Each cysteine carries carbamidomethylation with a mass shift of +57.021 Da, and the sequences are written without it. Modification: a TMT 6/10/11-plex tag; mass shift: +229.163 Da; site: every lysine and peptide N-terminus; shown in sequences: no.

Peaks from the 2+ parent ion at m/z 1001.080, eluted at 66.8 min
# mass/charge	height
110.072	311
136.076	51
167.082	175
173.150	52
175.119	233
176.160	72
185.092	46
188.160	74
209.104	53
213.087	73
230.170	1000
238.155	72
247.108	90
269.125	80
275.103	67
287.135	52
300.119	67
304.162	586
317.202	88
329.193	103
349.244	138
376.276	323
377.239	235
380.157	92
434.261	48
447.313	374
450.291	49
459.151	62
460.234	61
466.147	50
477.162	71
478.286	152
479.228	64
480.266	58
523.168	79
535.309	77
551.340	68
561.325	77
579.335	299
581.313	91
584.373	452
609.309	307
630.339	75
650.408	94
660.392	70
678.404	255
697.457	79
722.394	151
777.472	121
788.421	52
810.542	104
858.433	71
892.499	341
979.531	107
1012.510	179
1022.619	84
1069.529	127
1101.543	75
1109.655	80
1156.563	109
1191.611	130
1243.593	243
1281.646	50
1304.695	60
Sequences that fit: {"FTTVVDSPDLIHAK": "very strong"}
Calculated monoisotopic mass: 2000.1348 Da | Cleavages seen: 12 of 13 | Source protein: Nebulin-related-anchoring protein (Nrap, Q80XB4) | Position in protein: 1453-1466 | Observed mass: 2000.145 Da | Order taken from the database: P8-D9
Assignments:
376.276: y1
447.313: y2
584.373: y3
697.457: y4
810.542: y5
1022.619: y7
1109.655: y8
377.239: b1
478.286: b2
579.335: b3
678.404: b4
777.472: b5
892.499: b6
979.531: b7
1191.611: b9
1304.695: b10
561.325: b3-18
660.392: b4-18
349.244: a1
450.291: a2
551.340: a3
650.408: a4
167.082: int(SP-18)
185.092: int(SP)
209.104: int(HA)
213.087: int(PD)
300.119: int(DSP)
110.072: imm. H
230.170: intact tag

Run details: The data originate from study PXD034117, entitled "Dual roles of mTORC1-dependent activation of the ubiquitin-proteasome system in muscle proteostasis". The analysed material came from Mus musculus. Recorded for this sample: material: skeletal muscle. The enzyme used for digestion was trypsin. The instrument in this experiment was Q Exactive HF.